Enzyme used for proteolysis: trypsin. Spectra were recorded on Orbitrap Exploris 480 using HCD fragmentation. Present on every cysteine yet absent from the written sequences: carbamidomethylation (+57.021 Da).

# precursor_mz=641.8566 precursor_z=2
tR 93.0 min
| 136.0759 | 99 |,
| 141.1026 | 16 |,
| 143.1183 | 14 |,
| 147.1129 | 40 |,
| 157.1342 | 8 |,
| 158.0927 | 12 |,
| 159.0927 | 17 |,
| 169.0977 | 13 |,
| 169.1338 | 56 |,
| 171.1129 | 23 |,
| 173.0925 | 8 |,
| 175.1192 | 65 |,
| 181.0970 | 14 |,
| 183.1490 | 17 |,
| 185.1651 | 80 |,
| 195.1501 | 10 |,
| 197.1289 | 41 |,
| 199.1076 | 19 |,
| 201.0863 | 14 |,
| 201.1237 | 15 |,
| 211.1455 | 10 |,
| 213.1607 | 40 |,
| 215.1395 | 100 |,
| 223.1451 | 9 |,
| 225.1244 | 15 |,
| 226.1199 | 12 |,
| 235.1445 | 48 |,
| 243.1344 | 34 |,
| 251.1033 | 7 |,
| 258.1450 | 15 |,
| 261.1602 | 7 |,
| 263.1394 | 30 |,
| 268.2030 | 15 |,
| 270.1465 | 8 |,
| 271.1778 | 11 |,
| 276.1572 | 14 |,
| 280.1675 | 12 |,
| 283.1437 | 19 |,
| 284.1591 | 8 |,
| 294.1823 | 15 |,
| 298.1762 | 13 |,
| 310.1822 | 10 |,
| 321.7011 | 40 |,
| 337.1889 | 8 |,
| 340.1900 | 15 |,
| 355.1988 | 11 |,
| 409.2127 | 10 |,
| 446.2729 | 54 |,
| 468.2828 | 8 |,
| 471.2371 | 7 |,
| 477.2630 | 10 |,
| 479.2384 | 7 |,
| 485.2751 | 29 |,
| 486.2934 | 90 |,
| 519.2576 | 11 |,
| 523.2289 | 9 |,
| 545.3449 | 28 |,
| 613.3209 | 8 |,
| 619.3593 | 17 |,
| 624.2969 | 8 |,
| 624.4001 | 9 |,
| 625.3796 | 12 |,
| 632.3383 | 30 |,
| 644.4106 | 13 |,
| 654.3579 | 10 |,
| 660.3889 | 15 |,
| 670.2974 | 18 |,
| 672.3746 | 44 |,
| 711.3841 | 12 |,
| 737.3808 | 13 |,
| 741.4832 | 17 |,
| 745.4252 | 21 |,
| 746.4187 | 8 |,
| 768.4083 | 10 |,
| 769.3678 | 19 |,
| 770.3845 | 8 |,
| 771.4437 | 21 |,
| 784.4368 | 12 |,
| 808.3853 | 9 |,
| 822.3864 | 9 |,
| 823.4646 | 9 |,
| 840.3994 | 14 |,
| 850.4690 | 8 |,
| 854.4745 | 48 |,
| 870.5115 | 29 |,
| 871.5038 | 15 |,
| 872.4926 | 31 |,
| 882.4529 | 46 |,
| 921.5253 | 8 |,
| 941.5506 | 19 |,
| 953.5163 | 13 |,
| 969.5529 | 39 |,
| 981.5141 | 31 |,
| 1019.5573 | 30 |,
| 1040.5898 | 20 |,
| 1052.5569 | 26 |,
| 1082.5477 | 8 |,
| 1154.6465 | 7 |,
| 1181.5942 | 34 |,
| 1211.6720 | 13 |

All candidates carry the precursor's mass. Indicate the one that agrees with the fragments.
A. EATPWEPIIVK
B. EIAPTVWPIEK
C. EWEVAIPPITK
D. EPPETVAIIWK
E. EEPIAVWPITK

Candidate B.

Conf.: 0.99
What each peak is: y1+ 147.1129 | W immonium 159.0927 | a2+ 215.1395 | b2-H2O+ 225.1244 | b2+ 243.1344 | y2-H2O+ 258.1450 | APT internal 270.1465 | y2+ 276.1572 | PTV-H2O internal 280.1675 | PTV internal 298.1762 | PIE internal 340.1900 | y4-H2O+ 468.2828 | y8++ 485.2751 | y4+ 486.2934 | y5-H2O+ 654.3579 | y5+ 672.3746 | y6+ 771.4437 | y7-H2O+ 854.4745 | y7+ 872.4926 | y8+ 969.5529 | y9+ 1040.5898